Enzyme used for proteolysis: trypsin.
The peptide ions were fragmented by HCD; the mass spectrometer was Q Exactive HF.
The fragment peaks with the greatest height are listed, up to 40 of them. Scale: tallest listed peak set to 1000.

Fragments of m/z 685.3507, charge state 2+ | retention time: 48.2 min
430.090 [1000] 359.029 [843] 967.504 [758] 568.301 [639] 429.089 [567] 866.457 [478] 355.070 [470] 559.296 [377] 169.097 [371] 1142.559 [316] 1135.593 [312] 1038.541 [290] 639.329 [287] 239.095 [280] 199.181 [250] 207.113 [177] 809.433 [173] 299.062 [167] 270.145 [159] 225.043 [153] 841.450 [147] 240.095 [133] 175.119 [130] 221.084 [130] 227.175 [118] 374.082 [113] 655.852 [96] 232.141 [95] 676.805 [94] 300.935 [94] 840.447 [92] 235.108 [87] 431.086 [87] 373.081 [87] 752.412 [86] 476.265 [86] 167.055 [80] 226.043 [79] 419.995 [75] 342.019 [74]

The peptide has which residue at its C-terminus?
The residue is arginine (R).

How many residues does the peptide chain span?
Residue count: 13.

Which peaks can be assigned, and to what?
175.119: y(1); 232.141: y(2); 476.265: y(4); 639.329: y(5); 752.412: y(6); 809.433: y(7); 866.457: y(8); 967.504: y(9); 1038.541: y(10); 1135.593: y(11); 568.301: y(11)^2; 235.108: b(2); 559.296: y(11)-H2O^2; 207.113: a(2); 270.145: internal-PAT

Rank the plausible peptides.
FSPATGGIYMLGR 0.99

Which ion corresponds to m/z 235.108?
m/z 235.108 is due to b(2), that is, the first 2 residues (FS), charge 1+.